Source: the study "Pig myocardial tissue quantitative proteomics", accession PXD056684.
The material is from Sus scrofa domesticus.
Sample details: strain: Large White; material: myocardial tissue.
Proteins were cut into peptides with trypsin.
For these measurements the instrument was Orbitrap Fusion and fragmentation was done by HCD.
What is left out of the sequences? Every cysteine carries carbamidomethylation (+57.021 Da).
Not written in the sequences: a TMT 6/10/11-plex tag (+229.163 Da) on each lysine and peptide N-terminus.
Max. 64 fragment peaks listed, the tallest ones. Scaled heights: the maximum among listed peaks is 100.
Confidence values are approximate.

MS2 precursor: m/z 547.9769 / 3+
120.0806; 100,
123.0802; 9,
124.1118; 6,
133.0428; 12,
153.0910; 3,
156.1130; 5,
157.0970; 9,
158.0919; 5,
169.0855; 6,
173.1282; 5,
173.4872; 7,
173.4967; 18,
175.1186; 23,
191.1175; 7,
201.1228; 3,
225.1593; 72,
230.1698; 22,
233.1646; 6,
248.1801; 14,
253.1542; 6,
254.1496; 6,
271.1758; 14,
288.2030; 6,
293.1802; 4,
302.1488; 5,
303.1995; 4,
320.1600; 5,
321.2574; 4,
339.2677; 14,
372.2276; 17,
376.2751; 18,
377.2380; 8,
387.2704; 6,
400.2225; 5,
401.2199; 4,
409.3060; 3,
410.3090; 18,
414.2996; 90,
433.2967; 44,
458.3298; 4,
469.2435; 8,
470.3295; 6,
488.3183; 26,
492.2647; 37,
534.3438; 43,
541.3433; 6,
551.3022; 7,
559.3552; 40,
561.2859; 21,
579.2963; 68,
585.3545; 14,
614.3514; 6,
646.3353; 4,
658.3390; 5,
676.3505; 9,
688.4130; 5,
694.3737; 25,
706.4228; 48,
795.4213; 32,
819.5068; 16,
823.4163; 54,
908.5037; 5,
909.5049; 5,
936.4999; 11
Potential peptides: {"FDSPFLFATVLR": 0.99}
Mass error: -2.5 ppm
Backbone bonds with an ion: 11 of 11
Stretches of unproven order: none
Assignments:
m/z 175.1186: y1
m/z 288.2030: y2
m/z 387.2704: y3
m/z 488.3183: y4
m/z 559.3552: y5
m/z 706.4228: y6
m/z 819.5068: y7
m/z 377.2380: b1
m/z 492.2647: b2
m/z 579.2963: b3
m/z 676.3505: b4
m/z 823.4163: b5
m/z 936.4999: b6
m/z 158.0919: y1-NH3
m/z 271.1758: y2-NH3
m/z 541.3433: y5-H2O
m/z 688.4130: y6-H2O
m/z 561.2859: b3-H2O
m/z 658.3390: b4-H2O
m/z 551.3022: a3
m/z 795.4213: a5
m/z 908.5037: a6
m/z 173.1282: TV-CO internal
m/z 201.1228: TV internal
m/z 302.1488: FAT-H2O internal
m/z 320.1600: FAT internal
m/z 120.0806: imm F
m/z 230.1698: intact tag
m/z 909.5049: a6 isotope